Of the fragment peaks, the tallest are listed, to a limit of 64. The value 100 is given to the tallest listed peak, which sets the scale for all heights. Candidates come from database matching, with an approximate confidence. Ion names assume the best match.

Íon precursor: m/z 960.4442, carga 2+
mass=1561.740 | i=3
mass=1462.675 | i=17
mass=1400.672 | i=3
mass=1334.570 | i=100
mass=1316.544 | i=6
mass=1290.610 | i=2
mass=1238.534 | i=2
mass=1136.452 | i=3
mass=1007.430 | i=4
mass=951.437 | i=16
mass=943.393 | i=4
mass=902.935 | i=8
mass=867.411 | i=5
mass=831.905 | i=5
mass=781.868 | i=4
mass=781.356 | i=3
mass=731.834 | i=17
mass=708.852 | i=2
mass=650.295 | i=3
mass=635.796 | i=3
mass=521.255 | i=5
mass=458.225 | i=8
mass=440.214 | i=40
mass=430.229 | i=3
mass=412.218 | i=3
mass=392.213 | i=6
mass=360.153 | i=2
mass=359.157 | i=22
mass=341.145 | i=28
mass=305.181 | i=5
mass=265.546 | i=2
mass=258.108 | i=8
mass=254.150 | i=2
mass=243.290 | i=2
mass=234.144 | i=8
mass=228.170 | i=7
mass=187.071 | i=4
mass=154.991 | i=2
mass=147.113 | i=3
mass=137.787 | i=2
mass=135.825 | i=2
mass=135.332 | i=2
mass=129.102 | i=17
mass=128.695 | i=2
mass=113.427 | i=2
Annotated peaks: 147.113 is y1, 234.144 is y2, 305.181 is y3, 392.213 is y4, 521.255 is y5, 650.295 is y6, 1007.430 is y9, 1136.452 is y10, 1334.570 is y12, 1462.675 is y13, 731.834 is y13^2, 1561.740 is y14, 781.356 is y14^2, 831.905 is y15^2, 867.411 is y16^2, 902.935 is y17^2, 187.071 is b2, 258.108 is b3, 359.157 is b4, 458.225 is b5, 635.796 is b12^2, 129.102 is y1-18, 1316.544 is y12-18, 341.145 is b4-18, 440.214 is b5-18, 430.229 is a5, 951.437 is parent-18^2, 228.170 is int. VK
Top candidate: DAATVKPTENNEEESASK (confidence 99%)
PTMs: none | Chemical formula: C77H126N22O35 | Cleavages seen: 14 of 17 | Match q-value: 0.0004 | Measured neutral mass: 1918.874 Da

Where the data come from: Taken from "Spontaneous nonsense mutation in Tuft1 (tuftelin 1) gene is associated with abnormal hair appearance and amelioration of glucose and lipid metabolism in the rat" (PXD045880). Derived from Rattus norvegicus. The digestion used trypsin. Precursors were fragmented using HCD; instrument: Orbitrap Exploris 480.